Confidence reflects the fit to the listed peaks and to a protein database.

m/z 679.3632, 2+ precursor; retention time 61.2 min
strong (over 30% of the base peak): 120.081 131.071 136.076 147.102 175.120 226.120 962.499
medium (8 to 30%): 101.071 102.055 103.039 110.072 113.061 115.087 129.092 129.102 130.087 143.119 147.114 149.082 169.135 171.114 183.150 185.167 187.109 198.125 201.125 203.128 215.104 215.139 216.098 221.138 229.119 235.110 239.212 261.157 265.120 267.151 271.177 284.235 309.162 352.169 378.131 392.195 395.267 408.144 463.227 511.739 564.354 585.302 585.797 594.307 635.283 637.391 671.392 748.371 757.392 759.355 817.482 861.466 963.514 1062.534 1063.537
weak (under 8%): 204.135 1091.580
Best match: GIPQTLLNEMGGK - 0.99
PTMs: none
Elemental formula: C58H100N16O19S
Calculated mass: 1356.7071 Da
Bond coverage: 9 of 12
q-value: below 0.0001
Protein: Large ribosomal subunit protein uL2m (RML2, P32611)
Location: 212-224
Taxon: Saccharomyces cerevisiae
Neutral mass: 1356.712 Da
Order taken from the database: G1-I2, P3-Q4, N8-E9
Ion assignments: 101.071 Q immonium, 102.055 E immonium, 129.102 y1-H2O, 130.087 y1-NH3, 143.119 a2, 147.114 y1, 171.114 b2, 187.109 y2-NH3, 204.135 y2, 261.157 y3, 392.195 y4, 585.302 y11-H2O++, 585.797 y11-NH3++, 594.307 y11++, 635.283 y6, 748.371 y7, 861.466 y8, 962.499 y9

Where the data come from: The sample derives from Saccharomyces cerevisiae. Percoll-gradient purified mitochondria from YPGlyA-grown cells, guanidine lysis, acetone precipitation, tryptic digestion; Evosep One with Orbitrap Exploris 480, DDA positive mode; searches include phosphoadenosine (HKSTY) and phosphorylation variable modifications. Sample conditions: material: mitochondria; genotype: wild type; method: Orbitrap Exploris 480, DDA positive mode. The proteins underwent trypsin digestion. Note that fragmentation was by HCD.